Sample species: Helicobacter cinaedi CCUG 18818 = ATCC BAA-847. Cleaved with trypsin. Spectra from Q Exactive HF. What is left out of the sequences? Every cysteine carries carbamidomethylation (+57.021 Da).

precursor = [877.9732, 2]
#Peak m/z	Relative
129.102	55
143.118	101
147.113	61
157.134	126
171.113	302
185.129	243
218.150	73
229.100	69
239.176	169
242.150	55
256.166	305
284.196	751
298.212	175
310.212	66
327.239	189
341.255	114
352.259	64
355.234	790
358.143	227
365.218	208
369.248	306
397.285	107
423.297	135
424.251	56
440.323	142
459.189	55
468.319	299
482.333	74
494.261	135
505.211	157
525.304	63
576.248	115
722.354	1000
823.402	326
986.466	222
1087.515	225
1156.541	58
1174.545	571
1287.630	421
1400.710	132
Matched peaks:
- y(1) +K, 147.113
- y(2) +A, 218.150
- y(3) +F, 365.218
- y(4) +E, 494.261
- y(6) +PM, 722.354
- y(7) +T, 823.402
- y(8) +Y, 986.466
- y(9) +T, 1087.515
- y(10) +S, 1174.545
- y(11) +L, 1287.630
- y(12) +I, 1400.710
- b(2) +VA, 171.113
- b(3) +L, 284.196
- b(4) +A, 355.234
- b(5) +I, 468.319
- y(1)-H2O, 129.102
- y(10)-H2O, 1156.541
- a(2), 143.118
- a(4), 327.239
- a(5), 440.323
- internal AL-CO, 157.134
- internal AL, 185.129
- internal PM, 229.100
- internal ALA, 256.166
- internal LAI, 298.212
- internal PME, 358.143
- internal ALAI, 369.248
- internal TPME, 459.189
- internal PMEF, 505.211
- internal PMEFA, 576.248
Best candidate: VALAILSTYTPMEFAK (confident, 99%)
Modifications: none; Formula: C82H131N17O23S; Mass error: -0.3 ppm; Backbone bonds with an ion: 13 of 15; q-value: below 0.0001; Species: Helicobacter cinaedi; Observed mass: 1753.932 Da